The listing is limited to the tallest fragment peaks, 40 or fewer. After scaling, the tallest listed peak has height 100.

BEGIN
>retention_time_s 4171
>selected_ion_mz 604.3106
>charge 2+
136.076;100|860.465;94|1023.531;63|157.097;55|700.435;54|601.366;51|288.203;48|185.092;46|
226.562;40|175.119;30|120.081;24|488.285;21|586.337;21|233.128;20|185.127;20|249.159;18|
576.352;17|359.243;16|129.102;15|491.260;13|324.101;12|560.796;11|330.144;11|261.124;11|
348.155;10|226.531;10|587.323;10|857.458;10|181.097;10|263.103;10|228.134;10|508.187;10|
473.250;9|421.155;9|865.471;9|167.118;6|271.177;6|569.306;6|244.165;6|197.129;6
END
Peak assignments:
* 175.119 = y1 +R
* 288.203 = y2 +L
* 359.243 = y3 +A
* 488.285 = y4 +E
* 601.366 = y5 +I
* 700.435 = y6 +V
* 860.465 = y7 +C[Carbamidomethyl]
* 1023.531 = y8 +Y
* 560.796 = y9++ +P
* 185.092 = b2 +SP
* 348.155 = b3 +Y
* 508.187 = b4 +C[Carbamidomethyl]
* 271.177 = y2-NH3
* 330.144 = b3-H2O
* 157.097 = a2
* 185.127 = internal-AL
* 233.128 = internal-PY-CO
* 261.124 = internal-PY
* 324.101 = internal-YC[Carbamidomethyl]
* 421.155 = internal-PYC[Carbamidomethyl]
* 136.076 = Y immonium
Best candidate: SPYC[Carbamidomethyl]VIEALR
Reliability: 99%
Alternatives: nothing close
Mods: carbamidomethylation on C4 | Calculated monoisotopic mass: 1206.6067 Da | Error: -0.0 ppm | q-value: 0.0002 | Source protein: cysteine-S-conjugate beta-lyase (CBS1_09430, A0AAE5XCT8) | Taxon: Fervidobacterium changbaicum | Measured neutral mass: 1206.607 Da

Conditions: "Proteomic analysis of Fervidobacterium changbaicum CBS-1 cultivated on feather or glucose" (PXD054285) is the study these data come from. The sample was taken from Fervidobacterium changbaicum. The sample: strain: CBS-1; genome: CP026721. Proteins were subjected to digestion with trypsin. What were the spectra measured on? Orbitrap Exploris 480.